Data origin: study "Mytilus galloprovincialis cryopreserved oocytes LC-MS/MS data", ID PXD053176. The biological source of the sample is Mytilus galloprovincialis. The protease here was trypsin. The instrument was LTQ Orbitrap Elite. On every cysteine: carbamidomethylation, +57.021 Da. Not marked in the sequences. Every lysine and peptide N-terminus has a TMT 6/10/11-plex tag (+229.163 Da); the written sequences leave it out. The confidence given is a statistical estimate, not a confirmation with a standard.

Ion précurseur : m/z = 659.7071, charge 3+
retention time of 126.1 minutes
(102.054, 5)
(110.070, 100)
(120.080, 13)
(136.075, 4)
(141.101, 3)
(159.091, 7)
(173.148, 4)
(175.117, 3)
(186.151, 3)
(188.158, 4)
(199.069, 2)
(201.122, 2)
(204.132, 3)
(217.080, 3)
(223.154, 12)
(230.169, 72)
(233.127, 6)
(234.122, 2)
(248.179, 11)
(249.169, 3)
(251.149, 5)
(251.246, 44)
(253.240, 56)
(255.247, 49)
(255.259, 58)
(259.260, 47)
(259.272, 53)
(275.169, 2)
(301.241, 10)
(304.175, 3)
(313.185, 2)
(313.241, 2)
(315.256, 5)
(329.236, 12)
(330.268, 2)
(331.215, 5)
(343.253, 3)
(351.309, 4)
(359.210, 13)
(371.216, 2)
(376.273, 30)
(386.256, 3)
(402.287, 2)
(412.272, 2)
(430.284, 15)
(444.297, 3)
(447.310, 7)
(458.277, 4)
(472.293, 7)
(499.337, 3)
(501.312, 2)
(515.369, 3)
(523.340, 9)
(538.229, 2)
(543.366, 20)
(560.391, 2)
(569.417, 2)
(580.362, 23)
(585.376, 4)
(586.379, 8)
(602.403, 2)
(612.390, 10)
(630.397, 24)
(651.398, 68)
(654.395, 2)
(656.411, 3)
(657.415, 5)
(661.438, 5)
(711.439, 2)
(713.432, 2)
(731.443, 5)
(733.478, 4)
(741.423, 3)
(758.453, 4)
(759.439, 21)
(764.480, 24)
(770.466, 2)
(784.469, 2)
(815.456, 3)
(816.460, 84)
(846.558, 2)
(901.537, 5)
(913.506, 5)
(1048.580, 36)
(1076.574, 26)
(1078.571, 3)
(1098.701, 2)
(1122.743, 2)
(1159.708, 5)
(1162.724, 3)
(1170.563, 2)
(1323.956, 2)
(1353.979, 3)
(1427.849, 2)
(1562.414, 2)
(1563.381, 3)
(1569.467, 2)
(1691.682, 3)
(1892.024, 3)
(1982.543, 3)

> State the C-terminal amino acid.
K, that is, lysine.

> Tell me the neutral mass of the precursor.
It comes to 1976.099 Da, via (m/z − 1.00728) × 3.

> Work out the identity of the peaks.
376.273 y1 +K
523.340 y2 +F
580.362 y3 +G
651.398 y4 +A
764.480 y5 +I
901.537 y6 +H
329.236 b1 +V
430.284 b2 +T
543.366 b3 +L
630.397 b4 +S
759.439 b5 +E
816.460 b6 +G
913.506 b7 +P
1076.574 b8 +Y
412.272 b2-H2O
612.390 b4-H2O
741.423 b5-H2O
301.241 a1
402.287 a2
515.369 a3
602.403 a4
731.443 a5
1048.580 a8
199.069 internal SE-H2O
201.122 internal LS
217.080 internal SE
223.154 internal HI-CO
251.149 internal HI
102.054 imm E
110.070 imm H
120.080 imm F
136.075 imm Y
230.169 intact tag

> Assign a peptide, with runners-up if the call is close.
{"VTLSEGPYHIAGFK": 0.99}
Likely interfering peptide: ELLATIAK, charge 2, m/z 658.93; its peaks: y2 447.310, b2 472.293, y3 560.391, b3 585.376, b4 656.411, y4 661.438